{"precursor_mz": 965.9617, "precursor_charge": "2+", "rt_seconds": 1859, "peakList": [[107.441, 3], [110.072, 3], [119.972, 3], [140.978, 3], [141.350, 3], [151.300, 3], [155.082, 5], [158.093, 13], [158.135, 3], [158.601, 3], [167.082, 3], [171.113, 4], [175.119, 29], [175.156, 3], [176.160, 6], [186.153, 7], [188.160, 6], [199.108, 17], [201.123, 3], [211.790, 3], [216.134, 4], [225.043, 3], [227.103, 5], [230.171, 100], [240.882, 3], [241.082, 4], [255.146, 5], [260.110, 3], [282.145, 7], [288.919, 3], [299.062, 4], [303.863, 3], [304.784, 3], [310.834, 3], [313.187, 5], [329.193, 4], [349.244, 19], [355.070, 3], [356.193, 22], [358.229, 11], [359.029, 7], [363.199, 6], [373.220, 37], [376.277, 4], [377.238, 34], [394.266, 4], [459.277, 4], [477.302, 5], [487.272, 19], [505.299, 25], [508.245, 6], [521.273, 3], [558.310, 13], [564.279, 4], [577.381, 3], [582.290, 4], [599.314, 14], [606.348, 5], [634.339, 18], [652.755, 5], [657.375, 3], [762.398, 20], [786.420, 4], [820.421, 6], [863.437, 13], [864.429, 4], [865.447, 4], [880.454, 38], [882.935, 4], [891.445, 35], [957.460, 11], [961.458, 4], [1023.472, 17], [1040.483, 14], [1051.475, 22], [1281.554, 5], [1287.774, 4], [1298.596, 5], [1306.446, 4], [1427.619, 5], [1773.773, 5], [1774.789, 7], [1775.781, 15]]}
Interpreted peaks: 175.119 = y1 +R, 373.220 = y3 +PT, 599.314 = y5 +PE, 880.454 = y8 +PPS, 1040.483 = y9 +C(cam), 377.238 = b1 +(tmt)-F, 505.299 = b2 +Q, 634.339 = b3 +E, 762.398 = b4 +Q, 891.445 = b5 +E, 1051.475 = b6 +C(cam), 158.093 = y1-17, 356.193 = y3-17, 582.290 = y5-17, 863.437 = y8-17, 349.244 = a1, 477.302 = a2, 606.348 = a3, 1023.472 = a6, 957.460 = p-17(2+), 171.113 = int. PT-28, 199.108 = int. PT, 227.103 = int. PE, 282.145 = int. PPS, 508.245 = int. PPSPE, 230.171 = tag ion
Match: (tmt)-FQEQEC(cam)PPSPEPTR - 99%
Mods: a TMT 6/10/11-plex tag on the N-terminus and carbamidomethylation on C6
Monoisotopic mass: 1929.9094 Da
Precursor error: -0.3 ppm
Share of listed intensity explained: 66%
Cleavages seen: 9 of 13
Organism: Mus musculus
Observed mass: 1929.909 Da

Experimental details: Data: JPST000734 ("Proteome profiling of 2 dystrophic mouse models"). Sample origin: Mus musculus. Conditions of this sample: strain: C57BL/6 background; material: tibialis anterior muscle; health: mixed: healthy and Duchenne muscular dystrophy models; time: 80 weeks of age; multiplexed genotypes: wild type, mdx, mdx52 (3 mice each); fraction: IEF fraction 32. Digest: trypsin. The spectra come from Q Exactive, and fragmentation was by HCD.